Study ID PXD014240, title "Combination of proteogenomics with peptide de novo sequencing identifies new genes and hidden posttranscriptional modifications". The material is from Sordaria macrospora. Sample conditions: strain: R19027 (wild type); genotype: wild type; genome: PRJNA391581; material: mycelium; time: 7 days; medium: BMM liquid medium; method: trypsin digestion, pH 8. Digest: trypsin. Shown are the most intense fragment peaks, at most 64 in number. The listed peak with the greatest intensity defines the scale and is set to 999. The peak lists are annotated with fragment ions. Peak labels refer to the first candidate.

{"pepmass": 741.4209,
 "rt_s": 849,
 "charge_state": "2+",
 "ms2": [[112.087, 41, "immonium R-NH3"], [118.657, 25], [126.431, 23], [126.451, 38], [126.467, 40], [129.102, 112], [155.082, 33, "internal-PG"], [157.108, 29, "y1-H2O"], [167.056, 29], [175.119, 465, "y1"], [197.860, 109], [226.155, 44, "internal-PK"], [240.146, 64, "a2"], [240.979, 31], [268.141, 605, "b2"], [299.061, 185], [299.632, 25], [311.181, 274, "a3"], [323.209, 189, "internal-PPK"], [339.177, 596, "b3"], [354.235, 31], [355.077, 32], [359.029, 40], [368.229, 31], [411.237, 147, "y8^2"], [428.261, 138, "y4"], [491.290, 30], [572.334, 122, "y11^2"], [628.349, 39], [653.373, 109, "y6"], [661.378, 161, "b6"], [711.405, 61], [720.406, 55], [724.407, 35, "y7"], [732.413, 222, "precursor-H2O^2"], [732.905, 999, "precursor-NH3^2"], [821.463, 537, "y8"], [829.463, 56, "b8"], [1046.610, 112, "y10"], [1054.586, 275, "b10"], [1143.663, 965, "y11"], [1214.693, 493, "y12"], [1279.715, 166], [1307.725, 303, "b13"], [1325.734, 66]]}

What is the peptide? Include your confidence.
[Gln->pyro-Glu]-QRAPPKPAPQPGVR 99%